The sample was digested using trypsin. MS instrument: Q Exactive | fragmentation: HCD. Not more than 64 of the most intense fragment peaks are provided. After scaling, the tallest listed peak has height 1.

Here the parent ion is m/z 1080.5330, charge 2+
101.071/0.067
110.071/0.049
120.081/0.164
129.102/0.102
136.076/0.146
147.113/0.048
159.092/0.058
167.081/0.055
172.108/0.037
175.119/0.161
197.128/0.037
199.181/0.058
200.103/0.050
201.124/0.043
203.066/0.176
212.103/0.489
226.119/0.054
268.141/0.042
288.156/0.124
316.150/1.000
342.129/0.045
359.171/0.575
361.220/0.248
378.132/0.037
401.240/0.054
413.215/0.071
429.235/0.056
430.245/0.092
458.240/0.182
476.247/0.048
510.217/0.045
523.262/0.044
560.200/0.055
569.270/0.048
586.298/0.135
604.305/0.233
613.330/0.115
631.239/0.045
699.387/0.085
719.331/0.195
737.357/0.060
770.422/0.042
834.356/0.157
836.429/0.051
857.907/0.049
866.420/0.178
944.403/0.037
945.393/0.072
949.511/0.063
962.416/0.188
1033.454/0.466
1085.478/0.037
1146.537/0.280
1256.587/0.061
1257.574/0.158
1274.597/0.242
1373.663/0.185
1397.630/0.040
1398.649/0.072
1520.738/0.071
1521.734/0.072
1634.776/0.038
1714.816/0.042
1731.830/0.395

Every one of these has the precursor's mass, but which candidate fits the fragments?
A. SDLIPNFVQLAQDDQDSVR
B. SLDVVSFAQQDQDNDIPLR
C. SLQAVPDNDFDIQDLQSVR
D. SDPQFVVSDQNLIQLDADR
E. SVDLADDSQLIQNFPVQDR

Final answer: A, SDLIPNFVQLAQDDQDSVR. Matches among the b and y ions: 18 for A, 3 for B, 3 for C, 2 for D and 1 for E.

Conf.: high
Peaks accounted for:
175.119: y1
361.220: y3
476.247: y4
604.305: y5
719.331: y6
834.356: y7
962.416: y8
1033.454: y9
1146.537: y10
1274.597: y11
1373.663: y12
1520.738: y13
1634.776: y14
1731.830: y15
866.420: y15^2
203.066: b2
316.150: b3
429.235: b4
458.240: y4-H2O
586.298: y5-H2O
944.403: y8-H2O
945.393: y8-NH3
1256.587: y11-H2O
1257.574: y11-NH3
1714.816: y15-NH3
857.907: y15-NH3^2
288.156: a3
401.240: a4
172.108: int. AQ-CO
200.103: int. AQ
212.103: int. PN
359.171: int. PNF
101.071: imm(Q)
120.081: imm(F)
1521.734: y13 M+1